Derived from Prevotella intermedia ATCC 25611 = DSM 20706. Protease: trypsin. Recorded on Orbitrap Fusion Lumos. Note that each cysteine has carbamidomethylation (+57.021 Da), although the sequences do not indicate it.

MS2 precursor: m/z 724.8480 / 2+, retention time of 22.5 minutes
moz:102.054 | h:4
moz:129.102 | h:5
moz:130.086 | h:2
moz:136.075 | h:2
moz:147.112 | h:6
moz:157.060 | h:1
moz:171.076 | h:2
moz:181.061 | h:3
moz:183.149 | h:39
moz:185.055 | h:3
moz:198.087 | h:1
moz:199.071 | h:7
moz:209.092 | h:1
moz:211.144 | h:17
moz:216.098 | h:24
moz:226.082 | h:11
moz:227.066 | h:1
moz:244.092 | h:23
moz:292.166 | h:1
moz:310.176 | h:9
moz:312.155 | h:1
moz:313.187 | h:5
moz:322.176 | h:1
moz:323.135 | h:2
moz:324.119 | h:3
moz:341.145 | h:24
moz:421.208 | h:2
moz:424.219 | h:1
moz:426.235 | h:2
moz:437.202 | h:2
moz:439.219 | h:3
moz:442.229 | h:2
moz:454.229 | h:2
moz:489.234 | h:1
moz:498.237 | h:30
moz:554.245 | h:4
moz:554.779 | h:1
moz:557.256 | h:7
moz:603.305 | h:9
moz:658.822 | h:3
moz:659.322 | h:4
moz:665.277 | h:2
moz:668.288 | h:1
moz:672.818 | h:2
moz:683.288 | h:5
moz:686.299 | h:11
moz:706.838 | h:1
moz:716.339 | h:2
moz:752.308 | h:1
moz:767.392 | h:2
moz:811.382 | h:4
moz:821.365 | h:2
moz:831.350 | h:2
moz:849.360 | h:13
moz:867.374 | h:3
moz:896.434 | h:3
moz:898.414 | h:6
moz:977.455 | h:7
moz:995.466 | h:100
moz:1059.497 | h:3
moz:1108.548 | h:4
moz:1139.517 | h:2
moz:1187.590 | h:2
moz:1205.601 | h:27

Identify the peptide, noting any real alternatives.
NEPIPSKEDEYK
Probability correct: 99%
Alternatives: none close

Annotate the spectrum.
{"102.05": "imm(E)", "129.10": "y_1-H2O", "130.09": "y_1-NH3", "136.08": "imm(Y)", "147.11": "y_1", "183.15": "internal PI-CO", "211.14": "internal PI", "216.10": "a_2", "226.08": "b_2-H2O", "227.07": "b_2-NH3", "244.09": "b_2", "292.17": "y_2-H2O", "310.18": "y_2", "313.19": "internal PSK", "323.14": "b_3-H2O", "324.12": "b_3-NH3", "341.15": "b_3", "421.21": "y_3-H2O", "426.24": "a_4", "437.20": "b_4-NH3", "439.22": "y_3", "442.23": "internal PSKE", "454.23": "b_4", "489.23": "y_8-H2O^2", "498.24": "y_8^2", "554.25": "y_4", "554.78": "y_9^2", "557.26": "internal PSKED", "603.31": "y_10^2", "658.82": "y_11-H2O^2", "659.32": "y_11-H2O^2+i", "665.28": "y_5-H2O", "683.29": "y_5", "686.30": "internal PSKEDE", "716.34": "precursor-NH3^2", "811.38": "y_6", "898.41": "y_7", "977.46": "y_8-H2O", "995.47": "y_8", "1108.55": "y_9", "1139.52": "b_10", "1187.59": "y_10-H2O", "1205.60": "y_10"}

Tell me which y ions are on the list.
y1, y2, y3, y4, y5, y6, y7, y8, y9 and y10.

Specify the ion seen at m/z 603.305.
The identity of the m/z 603.305 peak is y_10^2: the last 10 residues (PIPSKEDEYK), charge 2+.